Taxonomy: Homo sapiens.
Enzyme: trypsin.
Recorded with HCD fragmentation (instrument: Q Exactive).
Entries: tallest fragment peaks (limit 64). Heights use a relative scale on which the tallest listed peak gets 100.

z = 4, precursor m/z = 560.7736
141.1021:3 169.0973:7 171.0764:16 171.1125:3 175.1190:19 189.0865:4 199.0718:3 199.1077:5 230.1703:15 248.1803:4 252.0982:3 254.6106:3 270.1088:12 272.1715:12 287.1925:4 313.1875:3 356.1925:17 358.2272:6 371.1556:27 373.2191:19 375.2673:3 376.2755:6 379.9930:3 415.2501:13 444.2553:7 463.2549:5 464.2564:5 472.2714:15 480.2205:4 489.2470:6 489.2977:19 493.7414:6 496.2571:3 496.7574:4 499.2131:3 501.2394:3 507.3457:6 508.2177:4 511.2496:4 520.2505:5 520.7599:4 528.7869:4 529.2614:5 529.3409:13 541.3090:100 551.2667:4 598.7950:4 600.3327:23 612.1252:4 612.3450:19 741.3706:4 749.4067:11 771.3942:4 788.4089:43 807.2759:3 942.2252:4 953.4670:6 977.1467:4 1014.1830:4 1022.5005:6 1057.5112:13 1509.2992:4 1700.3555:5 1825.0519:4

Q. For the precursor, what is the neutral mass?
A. It is 2239.065 Da, since (m/z − 1.00728) × 4 gives that value.

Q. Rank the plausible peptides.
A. [TMT6plex]-GAGGQSM[Oxidation]SEAPTGDHAPAPTR [strong]

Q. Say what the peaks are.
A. int AP-CO (141.1021) | int AP (169.0973) | int PT-CO (171.1125) | y(1) (175.1190) | int PT (199.1077) | whole tag (230.1703) | b(1) (287.1925) | y(3)-NH3 (356.1925) | b(2) (358.2272) | int PTGD (371.1556) | y(3) (373.2191) | b(3) (415.2501) | y(4) (444.2553) | b(4) (472.2714) | int PTGDH (508.2177) | y(5) (541.3090) | b(5) (600.3327) | y(6) (612.3450) | y(7) (749.4067) | y(10) (1022.5005) | b(10)-CH4SO (1057.5112)

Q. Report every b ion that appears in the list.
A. b1, b2, b3, b4 and b5.

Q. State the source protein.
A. Latent-transforming growth factor beta-binding protein 2 (LTBP2, Q14767), residues 1390 to 1410.

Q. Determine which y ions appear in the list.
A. y1, y3, y4, y5, y6, y7 and y10.

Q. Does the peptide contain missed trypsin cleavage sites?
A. Missed cleavages: none.